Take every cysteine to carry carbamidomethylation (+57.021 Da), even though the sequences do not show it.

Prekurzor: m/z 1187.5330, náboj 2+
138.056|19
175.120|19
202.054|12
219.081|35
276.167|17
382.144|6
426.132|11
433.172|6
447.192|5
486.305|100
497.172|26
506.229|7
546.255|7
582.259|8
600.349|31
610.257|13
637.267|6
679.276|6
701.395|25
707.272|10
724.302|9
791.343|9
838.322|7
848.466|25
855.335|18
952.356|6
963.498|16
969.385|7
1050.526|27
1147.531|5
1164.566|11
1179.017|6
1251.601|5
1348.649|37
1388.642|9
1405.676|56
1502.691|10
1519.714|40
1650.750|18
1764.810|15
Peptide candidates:
* AM(ox)YDLNMNGPSNSDFTNPLTR	0.99
PTMs: oxidation on M2
Elemental formula: C99H152N28O36S2
Share of listed intensity explained: 92%
Cleavages seen: 18 of 20
Protein: Kelch-like protein 10 (KLHL10, Q6JEL2)
Protein positions: 265-285
Organism: Homo sapiens
Residues whose order the peaks leave open: A1-M2, P18-L19
Labelled peaks:
y1 175.120
y2 276.167
y4 486.305
y5 600.349
y6 701.395
y7 848.466
y8 963.498
y9 1050.526
y10 1164.566
y11 1251.601
y12 1348.649
y13 1405.676
y14 1519.714
y15 1650.750
y16 1764.810
b2 219.081
b3 382.144
b4 497.172
b5 610.257
b6 724.302
b7 855.335
b8 969.385
y13-17 1388.642
y14-17 1502.691
b4-64 433.172
b5-64 546.255
b6-17 707.272
b7-64 791.343
b7-17 838.322
b8-17 952.356
a5 582.259
precursor-17^2 1179.017
M(ox)YD internal 426.132
YDLN internal 506.229

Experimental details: Taxon: Homo sapiens. The peptides result from digestion with trypsin. Fragmentation technique: HCD.